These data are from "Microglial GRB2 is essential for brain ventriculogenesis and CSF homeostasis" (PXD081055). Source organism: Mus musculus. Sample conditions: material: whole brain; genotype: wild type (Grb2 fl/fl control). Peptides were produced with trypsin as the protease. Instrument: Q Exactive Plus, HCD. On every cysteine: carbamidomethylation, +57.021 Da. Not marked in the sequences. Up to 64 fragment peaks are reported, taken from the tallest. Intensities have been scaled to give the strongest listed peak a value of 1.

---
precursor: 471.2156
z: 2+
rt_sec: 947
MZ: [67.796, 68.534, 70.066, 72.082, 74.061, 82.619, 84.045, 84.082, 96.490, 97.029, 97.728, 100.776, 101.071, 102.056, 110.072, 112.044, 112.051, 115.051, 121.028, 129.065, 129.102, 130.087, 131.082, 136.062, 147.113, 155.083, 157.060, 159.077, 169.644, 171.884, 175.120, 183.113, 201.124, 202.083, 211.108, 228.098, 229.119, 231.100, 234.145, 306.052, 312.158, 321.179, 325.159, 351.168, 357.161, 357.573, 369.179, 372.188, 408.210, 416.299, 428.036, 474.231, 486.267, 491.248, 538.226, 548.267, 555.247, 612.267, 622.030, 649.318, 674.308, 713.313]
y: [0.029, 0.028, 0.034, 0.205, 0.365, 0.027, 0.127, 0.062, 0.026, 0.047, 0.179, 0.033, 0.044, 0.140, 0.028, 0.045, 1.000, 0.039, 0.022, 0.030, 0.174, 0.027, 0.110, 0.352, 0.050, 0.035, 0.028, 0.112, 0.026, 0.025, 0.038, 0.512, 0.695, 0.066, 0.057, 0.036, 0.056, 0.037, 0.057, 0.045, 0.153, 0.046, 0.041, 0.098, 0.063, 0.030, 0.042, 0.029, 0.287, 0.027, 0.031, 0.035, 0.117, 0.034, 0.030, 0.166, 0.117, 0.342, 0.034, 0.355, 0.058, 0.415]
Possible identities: {"EVTGM[Oxidation]SSSK": "near certain"}
PTMs: oxidation on M5 | Elemental formula: C36H64N10O17S | Intensity explained: 54% | Backbone bonds with an ion: 7 of 8 | Protein match: Translation initiation factor eIF2B subunit delta (Eif2b4, Q61749) | Residues: 284-292 | Observed mass: 940.417 Da | Residues the ladder does not order: E1-V2
What each peak is: 201.124 a2 | 713.313 y7 | 74.061 Imm-T | 649.318 y7-CH4SO | 612.267 y6 | 408.210 y4 | 72.082 Imm-V | 129.102 y1-H2O | 548.267 y6-CH4SO | 312.158 b3-H2O | 102.056 a1 | 84.045 Imm-E-H2O | 555.247 y5 | 357.161 y7^2+ | 84.082 Imm-K-NH3 | 211.108 b2-H2O | 234.145 y2 | 229.119 b2 | 147.113 y1 | 321.179 y3 | 369.179 b4-H2O | 325.159 y7-CH4SO^2+ | 491.248 y5-CH4SO | 538.226 y5-NH3 | 130.087 y1-NH3